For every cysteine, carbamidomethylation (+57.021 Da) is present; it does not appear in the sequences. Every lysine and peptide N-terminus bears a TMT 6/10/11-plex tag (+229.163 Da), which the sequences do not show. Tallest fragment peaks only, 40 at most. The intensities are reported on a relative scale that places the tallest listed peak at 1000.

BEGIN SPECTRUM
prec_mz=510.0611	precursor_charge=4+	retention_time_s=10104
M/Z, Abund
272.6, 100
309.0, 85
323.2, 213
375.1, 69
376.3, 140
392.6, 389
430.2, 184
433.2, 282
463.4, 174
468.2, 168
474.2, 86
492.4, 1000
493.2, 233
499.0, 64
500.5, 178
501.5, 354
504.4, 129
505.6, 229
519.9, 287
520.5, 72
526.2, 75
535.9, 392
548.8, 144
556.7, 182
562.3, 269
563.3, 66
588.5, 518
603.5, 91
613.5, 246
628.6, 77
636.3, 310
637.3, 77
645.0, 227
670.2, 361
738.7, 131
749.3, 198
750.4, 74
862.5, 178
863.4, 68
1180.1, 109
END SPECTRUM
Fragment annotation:
  376.3 y_1
  433.2 y_2
  562.3 y_3
  463.4 y_6(2+)
  519.9 y_7(2+)
  588.5 y_8(2+)
  392.6 y_8(3+)
  645.0 y_9(2+)
  430.2 y_9(3+)
  468.2 y_10(3+)
  636.3 b_4
  749.3 b_5
  375.1 b_5(2+)
  862.5 b_6
  500.5 b_7(2+)
  556.7 b_8(2+)
  613.5 b_9(2+)
  670.2 b_10(2+)
  738.7 b_11(2+)
  535.9 b_12(3+)
  505.6 prec-18(4+)
  563.3 y_3 iso1
  637.3 b_4 iso1
  750.4 b_5 iso1
  863.4 b_6 iso1
Best match: TAYALLHLLLHEGK [0.99]
Modified residues: only the fixed ones | Precursor neutral mass: 2036.215 Da | Termini: one end was not made by the enzyme | Order not shown by the fragments: T1-A4

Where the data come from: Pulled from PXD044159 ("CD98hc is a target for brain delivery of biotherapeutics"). The sample comes from Homo sapiens. Proteins were cut into peptides with trypsin. Recorded with CID fragmentation (instrument: Orbitrap Fusion). MS2 resolution: low (0.5 m/z tolerance).